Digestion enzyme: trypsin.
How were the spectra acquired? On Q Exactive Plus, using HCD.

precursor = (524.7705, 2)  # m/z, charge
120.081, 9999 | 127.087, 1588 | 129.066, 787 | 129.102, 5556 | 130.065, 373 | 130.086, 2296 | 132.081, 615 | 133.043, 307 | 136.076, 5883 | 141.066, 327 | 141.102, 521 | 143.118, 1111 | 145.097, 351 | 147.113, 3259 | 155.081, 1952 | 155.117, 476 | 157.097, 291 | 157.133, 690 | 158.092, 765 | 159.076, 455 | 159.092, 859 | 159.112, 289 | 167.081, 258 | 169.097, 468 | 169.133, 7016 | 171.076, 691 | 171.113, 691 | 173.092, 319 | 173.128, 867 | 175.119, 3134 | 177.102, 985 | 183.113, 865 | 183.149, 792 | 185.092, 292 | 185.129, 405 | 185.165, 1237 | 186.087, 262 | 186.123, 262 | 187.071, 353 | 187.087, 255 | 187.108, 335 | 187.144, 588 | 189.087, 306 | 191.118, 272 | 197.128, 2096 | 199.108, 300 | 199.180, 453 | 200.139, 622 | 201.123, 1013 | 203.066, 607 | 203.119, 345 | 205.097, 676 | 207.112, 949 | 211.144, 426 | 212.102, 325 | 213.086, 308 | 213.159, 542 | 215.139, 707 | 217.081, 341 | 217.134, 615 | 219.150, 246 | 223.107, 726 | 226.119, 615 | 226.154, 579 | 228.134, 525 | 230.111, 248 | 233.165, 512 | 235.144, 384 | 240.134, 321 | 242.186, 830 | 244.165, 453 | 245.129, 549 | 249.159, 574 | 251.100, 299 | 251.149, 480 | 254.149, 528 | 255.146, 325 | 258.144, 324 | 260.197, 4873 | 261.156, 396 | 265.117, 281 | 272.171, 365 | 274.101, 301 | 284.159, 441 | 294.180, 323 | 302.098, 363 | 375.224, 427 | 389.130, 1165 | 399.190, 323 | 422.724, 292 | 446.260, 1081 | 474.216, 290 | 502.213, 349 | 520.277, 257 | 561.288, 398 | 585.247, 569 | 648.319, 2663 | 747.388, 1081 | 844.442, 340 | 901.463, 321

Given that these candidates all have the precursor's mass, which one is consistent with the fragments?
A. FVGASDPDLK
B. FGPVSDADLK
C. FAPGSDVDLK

Best fit: B

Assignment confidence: very high
Assigned peaks:
- F immonium, 120.081
- y1-H2O, 129.102
- y1-NH3, 130.086
- y1, 147.113
- a2, 177.102
- b2-H2O, 187.087
- b2, 205.097
- y2-H2O, 242.186
- int GPV, 254.149
- y2, 260.197
- int PVS, 284.159
- int DAD, 302.098
- y3, 375.224
- int SDAD, 389.130
- int PVSD, 399.190
- y8²⁺, 422.724
- y4, 446.260
- y5, 561.288
- int PVSDAD, 585.247
- y6, 648.319
- y7, 747.388
- y8, 844.442
- y9, 901.463